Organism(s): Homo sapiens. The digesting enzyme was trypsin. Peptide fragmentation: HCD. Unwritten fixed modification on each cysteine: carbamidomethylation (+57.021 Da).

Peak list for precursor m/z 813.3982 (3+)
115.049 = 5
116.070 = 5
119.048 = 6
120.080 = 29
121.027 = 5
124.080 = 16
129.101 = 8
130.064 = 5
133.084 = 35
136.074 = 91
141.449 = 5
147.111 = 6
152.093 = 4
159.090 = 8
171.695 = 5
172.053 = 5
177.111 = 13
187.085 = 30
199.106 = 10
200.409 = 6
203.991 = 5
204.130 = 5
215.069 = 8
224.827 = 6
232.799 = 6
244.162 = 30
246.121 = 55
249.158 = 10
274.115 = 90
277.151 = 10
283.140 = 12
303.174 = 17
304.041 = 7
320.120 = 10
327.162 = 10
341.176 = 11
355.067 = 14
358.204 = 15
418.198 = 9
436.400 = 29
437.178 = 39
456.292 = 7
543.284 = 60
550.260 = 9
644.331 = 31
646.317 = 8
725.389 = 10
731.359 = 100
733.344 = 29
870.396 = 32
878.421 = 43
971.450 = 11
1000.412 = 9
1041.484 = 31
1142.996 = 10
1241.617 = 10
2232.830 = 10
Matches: {"SWYILGNSYLSLYFSTGQNPK": "firm, 99%"}
Modified residues: none; Chemical formula: C115H164N26O33; Monoisotopic mass: 2437.1954 Da; Matched intensity: 62%; Backbone bonds with an ion: 12 of 20; From protein: Tetratricopeptide repeat protein 5 (TTC5, Q8N0Z6); Precursor neutral mass: 2437.173 Da; Residues the ladder does not order: S1-W2, L5-L10, S11-L12, G17-Q18
Marked peaks: y1 at 147.11, y2 at 244.16, y3 at 358.20, y5 at 543.28, y6 at 644.33, y7 at 731.36, y8 at 878.42, y9 at 1041.48, y11 at 1241.62, b2 at 274.12, b3 at 437.18, b4 at 550.26, y1-H2O at 129.10, y3-NH3 at 341.18, a2 at 246.12, internal YI-CO at 249.16, internal YI at 277.15, F immonium at 120.08, Y immonium at 136.07, W immonium at 159.09